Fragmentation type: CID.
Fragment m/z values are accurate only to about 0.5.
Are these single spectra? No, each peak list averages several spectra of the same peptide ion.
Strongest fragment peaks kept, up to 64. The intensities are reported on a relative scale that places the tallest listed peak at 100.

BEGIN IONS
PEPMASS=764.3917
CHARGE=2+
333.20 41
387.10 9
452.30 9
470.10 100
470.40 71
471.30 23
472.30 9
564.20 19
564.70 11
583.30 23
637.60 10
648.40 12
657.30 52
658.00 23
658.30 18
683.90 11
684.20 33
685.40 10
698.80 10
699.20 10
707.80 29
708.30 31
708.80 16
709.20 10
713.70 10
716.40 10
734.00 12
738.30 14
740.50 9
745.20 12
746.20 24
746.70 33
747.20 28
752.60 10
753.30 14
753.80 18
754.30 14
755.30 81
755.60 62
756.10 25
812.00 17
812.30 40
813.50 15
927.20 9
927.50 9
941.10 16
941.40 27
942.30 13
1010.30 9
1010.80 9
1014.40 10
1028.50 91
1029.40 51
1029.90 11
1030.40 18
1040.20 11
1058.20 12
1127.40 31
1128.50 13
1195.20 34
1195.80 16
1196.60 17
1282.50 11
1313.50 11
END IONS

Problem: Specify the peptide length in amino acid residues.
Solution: Residues: 14.

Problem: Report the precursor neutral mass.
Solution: 1526.769 Da. Working: subtract the proton mass 1.00728 from the m/z, then multiply by 2.

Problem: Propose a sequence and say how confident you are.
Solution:
1. ITGEVSEQTIHSAR [99%]

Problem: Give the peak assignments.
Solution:
m/z 333.20: y3
m/z 470.10: y4
m/z 564.20: y10++
m/z 583.30: y5
m/z 657.30: y12++
m/z 684.20: y6
m/z 708.30: y13++
m/z 716.40: b7
m/z 755.30: precursor-H2O++
m/z 812.30: y7
m/z 927.20: b9-H2O
m/z 941.40: y8
m/z 942.30: y8 M+1
m/z 1028.50: y9
m/z 1029.40: y9 M+1
m/z 1127.40: y10
m/z 1128.50: y10 M+1
m/z 1282.50: b12
m/z 1313.50: y12